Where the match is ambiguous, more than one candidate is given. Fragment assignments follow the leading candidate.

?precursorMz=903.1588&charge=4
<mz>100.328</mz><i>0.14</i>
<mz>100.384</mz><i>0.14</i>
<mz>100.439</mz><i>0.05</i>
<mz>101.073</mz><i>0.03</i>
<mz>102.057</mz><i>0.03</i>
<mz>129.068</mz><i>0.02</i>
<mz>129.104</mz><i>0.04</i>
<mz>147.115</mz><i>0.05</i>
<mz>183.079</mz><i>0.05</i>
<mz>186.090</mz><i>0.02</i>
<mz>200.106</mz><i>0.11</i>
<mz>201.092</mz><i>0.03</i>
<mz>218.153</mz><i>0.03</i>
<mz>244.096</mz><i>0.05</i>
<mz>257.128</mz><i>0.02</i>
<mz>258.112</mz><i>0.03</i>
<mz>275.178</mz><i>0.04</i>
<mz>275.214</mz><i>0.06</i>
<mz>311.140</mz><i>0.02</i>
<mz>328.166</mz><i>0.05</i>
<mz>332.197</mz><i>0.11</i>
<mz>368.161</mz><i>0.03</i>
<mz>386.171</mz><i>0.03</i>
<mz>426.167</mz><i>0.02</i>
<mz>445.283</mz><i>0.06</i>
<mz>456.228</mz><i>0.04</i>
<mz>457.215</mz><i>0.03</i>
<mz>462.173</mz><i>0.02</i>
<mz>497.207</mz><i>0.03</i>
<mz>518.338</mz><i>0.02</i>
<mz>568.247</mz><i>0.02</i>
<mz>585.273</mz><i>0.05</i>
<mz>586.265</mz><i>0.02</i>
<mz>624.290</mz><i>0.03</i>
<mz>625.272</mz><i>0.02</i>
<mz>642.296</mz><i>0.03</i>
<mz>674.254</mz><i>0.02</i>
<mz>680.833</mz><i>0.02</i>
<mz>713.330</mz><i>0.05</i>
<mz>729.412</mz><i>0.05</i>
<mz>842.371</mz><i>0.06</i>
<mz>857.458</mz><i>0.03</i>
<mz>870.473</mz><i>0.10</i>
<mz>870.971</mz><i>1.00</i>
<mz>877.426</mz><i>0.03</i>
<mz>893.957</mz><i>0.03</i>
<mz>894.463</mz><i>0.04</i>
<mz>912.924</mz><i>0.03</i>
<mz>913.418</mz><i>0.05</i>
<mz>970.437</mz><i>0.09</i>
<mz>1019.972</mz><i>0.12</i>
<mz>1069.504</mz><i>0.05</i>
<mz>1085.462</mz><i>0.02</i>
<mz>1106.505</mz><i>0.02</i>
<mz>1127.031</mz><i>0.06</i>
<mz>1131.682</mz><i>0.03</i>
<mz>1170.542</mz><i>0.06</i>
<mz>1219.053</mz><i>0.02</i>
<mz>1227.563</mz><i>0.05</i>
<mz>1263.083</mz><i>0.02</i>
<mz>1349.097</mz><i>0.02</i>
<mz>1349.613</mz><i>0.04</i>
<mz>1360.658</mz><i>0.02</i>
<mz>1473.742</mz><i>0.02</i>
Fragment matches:
m/z 147.12: y1
m/z 275.21: y2
m/z 518.34: y4
m/z 877.43: y7
m/z 1106.51: y9
m/z 912.92: y15^2+
m/z 1019.97: y17^2+
m/z 1069.50: y18^2+
m/z 1127.03: y19^2+
m/z 1170.54: y20^2+
m/z 1227.56: y21^2+
m/z 1263.08: y22^2+
m/z 1349.10: y24^2+
m/z 200.11: b2
m/z 328.17: b3
m/z 456.23: b5
m/z 585.27: b6
m/z 642.30: b7
m/z 713.33: b8
m/z 842.37: b9
m/z 913.42: b10
m/z 970.44: b11
m/z 1085.46: b12
m/z 129.10: y1-18
m/z 1219.05: y21-17^2+
m/z 183.08: b2-17
m/z 311.14: b3-17
m/z 368.16: b4-17
m/z 568.25: b6-17
m/z 624.29: b7-18
m/z 625.27: b7-17
m/z 244.10: internal-AGD
m/z 257.13: internal-QGA
m/z 258.11: internal-GAE
m/z 386.17: internal-QGAE
m/z 101.07: imm Q
m/z 102.06: imm E
Hits:
1. AQQGAEGAEAGDANSDVVDAEFEEINDDEDKDKK (99%)
Formula: C146H225N41O66
Share of listed intensity explained: 42%
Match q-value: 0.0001
Taxon: Brochothrix thermosphacta
Neutral mass: 3608.606 Da
Stretches of unproven order: A1-Q2, G4-A5, V18-D19, A20-I25, N26-D27, D28-D30, K31-D32

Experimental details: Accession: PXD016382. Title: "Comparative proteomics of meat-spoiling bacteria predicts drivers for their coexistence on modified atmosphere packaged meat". The protease here was trypsin. Instrument: Q Exactive HF-X (fragmentation by HCD).